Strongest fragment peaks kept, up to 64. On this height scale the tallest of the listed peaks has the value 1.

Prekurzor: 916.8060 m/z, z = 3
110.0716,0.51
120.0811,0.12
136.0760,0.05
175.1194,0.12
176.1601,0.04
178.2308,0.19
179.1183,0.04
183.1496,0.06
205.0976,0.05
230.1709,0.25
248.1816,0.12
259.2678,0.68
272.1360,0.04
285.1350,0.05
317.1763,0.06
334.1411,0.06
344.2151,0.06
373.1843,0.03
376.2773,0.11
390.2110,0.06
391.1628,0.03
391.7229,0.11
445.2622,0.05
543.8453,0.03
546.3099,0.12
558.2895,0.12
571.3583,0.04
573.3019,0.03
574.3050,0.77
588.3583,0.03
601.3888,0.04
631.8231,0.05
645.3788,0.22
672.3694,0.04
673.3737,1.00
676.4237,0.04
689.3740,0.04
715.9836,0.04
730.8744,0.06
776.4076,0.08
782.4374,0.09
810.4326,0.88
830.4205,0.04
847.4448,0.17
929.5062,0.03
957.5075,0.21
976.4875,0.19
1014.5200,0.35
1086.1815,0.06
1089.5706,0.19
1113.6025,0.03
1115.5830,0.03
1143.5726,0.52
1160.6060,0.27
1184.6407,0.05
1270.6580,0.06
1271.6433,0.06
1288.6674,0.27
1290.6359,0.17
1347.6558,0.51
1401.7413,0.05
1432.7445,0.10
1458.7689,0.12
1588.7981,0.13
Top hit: [TMT6plex]-GGTEVHFGEFGIQALEASWITNR
Chance of being right: 99%
Modifications: a TMT 6/10/11-plex tag on the N-terminus
Theoretical neutral mass: 2747.3870 Da
Precursor error: +3.3 ppm
Explained intensity: 79%
Bond coverage: 19 of 22
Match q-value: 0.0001
From protein: Large ribosomal subunit protein uL16 (rplP, P14577)
Protein positions: 23-45
Neutral mass: 2747.396 Da
Fragment ions: 175.12 y1 +R | 390.21 y3 +TN | 689.37 y5 +WI | 776.41 y6 +S | 847.44 y7 +A | 976.49 y8 +E | 1089.57 y9 +L | 1160.61 y10 +A | 1288.67 y11 +Q | 1401.74 y12 +I | 1458.77 y13 +G | 344.22 b2 +[TMT6plex]-GG | 445.26 b3 +T | 574.31 b4 +E | 673.37 b5 +V | 810.43 b6 +H | 957.51 b7 +F | 1014.52 b8 +G | 1143.57 b9 +E | 1290.64 b10 +F | 1347.66 b11 +G | 730.87 b12++ +I | 1588.80 b13 +Q | 830.42 b14++ +A | 272.14 y2-NH3 | 373.18 y3-NH3 | 1270.66 y11-H2O | 1271.64 y11-NH3 | 546.31 a4 | 645.38 a5 | 782.44 a6 | 929.51 a7 | 205.10 internal FG | 285.14 internal HF | 334.14 internal FGE | 391.16 internal GEFG | 110.07 immonium H | 120.08 immonium F | 230.17 cleaved tag

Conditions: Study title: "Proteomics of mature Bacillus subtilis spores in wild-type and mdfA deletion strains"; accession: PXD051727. Material from Bacillus subtilis PY79 was analysed. Recorded for this sample: strain: PY79; material: mature spores; extract: high pH reversed-phase peptide fraction; fraction: 6. Protein digestion was performed with trypsin. Spectrometer: Orbitrap Fusion.